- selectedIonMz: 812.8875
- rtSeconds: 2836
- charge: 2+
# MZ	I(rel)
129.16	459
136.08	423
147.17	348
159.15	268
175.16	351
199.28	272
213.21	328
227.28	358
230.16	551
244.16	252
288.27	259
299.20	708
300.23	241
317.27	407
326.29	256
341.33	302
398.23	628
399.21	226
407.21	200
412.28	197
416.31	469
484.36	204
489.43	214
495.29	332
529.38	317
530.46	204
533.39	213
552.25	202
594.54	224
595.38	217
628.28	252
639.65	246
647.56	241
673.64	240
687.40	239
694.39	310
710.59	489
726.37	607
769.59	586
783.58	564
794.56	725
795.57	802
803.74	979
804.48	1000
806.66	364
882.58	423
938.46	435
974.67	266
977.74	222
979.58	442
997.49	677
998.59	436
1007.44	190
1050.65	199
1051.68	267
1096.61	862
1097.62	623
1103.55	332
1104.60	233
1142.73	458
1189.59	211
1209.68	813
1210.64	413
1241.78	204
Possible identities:
#1 NDSVIVDVC[Carbamidomethyl]QGQYK | very high
Modifications: carbamidomethylation on C9; Chemical formula: C68H109N19O25S; Calculated mass: 1623.7563 Da; Share of listed intensity explained: 42%; Residues the ladder does not order: N1-D2, C9-Q10, G11-Y13
Fragment ions:
803.74  parent-H2O++
1096.61  y9
1209.68  y10
299.20  b3-H2O
997.49  y8
398.23  b4-H2O
1097.62  y9 iso1
783.58  y6
230.16  b2
416.31  b4
129.16  y1-H2O
998.59  y8 iso1
136.08  Y immonium
882.58  y7
1210.64  y10 iso1
317.27  b3
147.17  y1
495.29  y4
529.38  b5

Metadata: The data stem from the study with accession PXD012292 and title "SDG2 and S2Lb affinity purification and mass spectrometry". The sample was sourced from Arabidopsis thaliana. Recorded for this sample: material: seedlings; time: 10 days old. enzyme=trypsin. MS/MS acquired on Orbitrap Fusion. Low-resolution MS/MS; allow 0.5 m/z on fragment masses.